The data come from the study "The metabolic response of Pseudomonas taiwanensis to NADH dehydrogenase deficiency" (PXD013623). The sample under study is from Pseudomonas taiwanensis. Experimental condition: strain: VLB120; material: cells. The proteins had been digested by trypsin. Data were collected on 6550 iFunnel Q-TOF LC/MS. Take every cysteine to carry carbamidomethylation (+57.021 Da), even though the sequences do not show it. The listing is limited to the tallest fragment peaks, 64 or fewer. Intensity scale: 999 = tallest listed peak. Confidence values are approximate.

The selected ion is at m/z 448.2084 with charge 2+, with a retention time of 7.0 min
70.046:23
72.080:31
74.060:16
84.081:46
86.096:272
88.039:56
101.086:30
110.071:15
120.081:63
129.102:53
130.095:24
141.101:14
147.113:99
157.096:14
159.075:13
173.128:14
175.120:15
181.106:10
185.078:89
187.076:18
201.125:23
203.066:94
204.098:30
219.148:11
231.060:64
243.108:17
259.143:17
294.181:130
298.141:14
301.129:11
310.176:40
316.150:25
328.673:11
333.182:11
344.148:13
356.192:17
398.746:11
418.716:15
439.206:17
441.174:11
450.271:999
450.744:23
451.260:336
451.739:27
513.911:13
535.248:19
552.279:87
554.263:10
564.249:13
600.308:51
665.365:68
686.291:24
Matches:
1. DDLNQYK (favoured, 80%)
2. something unlisted (outside chance, 20%)
Marked peaks: y1 = 147.11, y2 = 310.18, y4 = 552.28, y5 = 665.37, y5++ = 333.18, b2 = 231.06, b3 = 344.15, y1-H2O = 129.10, y4-NH3 = 535.25, a1 = 88.04, a2 = 203.07, a3 = 316.15, precursor-H2O++ = 439.21, int. LNQ = 356.19, imm K-NH3 = 84.08, imm L/I = 86.10